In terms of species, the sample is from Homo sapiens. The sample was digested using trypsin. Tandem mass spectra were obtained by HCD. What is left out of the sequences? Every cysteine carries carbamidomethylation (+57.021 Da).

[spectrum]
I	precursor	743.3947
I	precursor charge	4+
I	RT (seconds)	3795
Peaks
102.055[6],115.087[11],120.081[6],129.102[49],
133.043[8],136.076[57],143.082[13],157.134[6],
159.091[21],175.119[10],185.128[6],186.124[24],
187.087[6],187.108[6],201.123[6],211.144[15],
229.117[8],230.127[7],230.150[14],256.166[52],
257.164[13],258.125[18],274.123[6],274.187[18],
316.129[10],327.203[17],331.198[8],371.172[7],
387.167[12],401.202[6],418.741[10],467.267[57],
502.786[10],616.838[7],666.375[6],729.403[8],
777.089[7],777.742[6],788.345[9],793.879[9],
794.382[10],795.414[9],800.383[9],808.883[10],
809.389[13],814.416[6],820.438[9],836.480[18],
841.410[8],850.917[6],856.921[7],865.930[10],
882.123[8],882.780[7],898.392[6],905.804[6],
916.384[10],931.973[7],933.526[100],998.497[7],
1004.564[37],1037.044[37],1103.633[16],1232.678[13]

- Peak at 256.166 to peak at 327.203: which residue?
  The gap is 71.037, which matches alanine (A), residue mass 71.037.

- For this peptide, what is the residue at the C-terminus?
  Residue: arginine (R).

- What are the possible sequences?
  AAIAWEAGKPLCIEEVEVAPPKAHEVR (0.99)

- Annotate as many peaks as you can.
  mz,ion
102.06,imm E
115.09,a2
133.04,imm C(cam)
143.08,b2
157.13,internal AI-CO
159.09,imm W
175.12,y1
185.13,internal AI
186.12,internal GK
201.12,internal EV-CO
211.14,internal PL
229.12,internal EV
230.13,internal AW-CO
256.17,b3
257.16,y2-NH3
258.13,internal AW
274.12,internal LC
274.19,y2
316.13,internal WE
327.20,b4
371.17,internal PLC
387.17,internal AWE
418.74,y7++
467.27,y8++
502.79,y9++
616.84,y11++
666.38,y12++
777.09,y21+++
795.41,y14++
836.48,y7
882.12,y23+++
905.80,y24+++
931.97,y16++
933.53,y8
1004.56,y9
1037.04,y18++
1103.63,y10
1232.68,y11

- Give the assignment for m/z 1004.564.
  That's y9 at m/z 1004.564, in other words the last 9 residues (APPKAHEVR), charge 1+.

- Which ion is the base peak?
  You are looking at y8 at m/z 933.526, which corresponds to the last 8 residues (PPKAHEVR), charge 1+.